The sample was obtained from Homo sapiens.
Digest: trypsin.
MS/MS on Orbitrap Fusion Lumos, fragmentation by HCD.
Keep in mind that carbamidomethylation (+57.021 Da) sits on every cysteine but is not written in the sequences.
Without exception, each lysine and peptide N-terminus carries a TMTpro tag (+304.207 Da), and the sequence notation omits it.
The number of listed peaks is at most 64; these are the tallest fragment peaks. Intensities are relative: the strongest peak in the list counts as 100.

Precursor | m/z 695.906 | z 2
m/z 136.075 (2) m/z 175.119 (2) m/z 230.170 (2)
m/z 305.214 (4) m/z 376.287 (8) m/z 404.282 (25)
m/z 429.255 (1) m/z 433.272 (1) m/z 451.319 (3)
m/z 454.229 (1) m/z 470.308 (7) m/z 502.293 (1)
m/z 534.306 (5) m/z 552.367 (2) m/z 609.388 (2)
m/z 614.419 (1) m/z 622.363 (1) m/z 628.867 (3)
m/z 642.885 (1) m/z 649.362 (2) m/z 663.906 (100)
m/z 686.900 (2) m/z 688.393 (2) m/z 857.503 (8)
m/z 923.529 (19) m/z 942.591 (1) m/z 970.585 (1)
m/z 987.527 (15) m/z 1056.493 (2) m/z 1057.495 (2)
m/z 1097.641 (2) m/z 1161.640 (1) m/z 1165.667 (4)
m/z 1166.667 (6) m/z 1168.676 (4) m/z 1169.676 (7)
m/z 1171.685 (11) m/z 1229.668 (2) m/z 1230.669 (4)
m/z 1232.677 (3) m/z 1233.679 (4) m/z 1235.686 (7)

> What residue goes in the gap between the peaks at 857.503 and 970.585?
Between the peaks lies a gap of 113.082, matching leucine or isoleucine (L/I), for which the residue mass is 113.084.

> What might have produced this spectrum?
VPLQDLM(ox)VR [99%]

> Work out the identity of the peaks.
[(175.119, "y1"), (305.214, "cleaved tag"), (376.287, "a1"), (404.282, "b1"), (454.229, "int(PLQD)"), (470.308, "y4-CH4SO"), (534.306, "y4"), (614.419, "b3"), (663.906, "precursor-CH4SO²⁺"), (686.900, "precursor-H2O²⁺"), (857.503, "b5"), (923.529, "y8-CH4SO"), (942.591, "a6"), (970.585, "b6"), (987.527, "y8")]

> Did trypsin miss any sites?
None.

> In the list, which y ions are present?
y1, y4 and y8.

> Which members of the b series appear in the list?
b1, b3, b5 and b6.

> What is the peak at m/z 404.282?
m/z 404.282 is identified as b1, representing the first residue (V), charge 1+.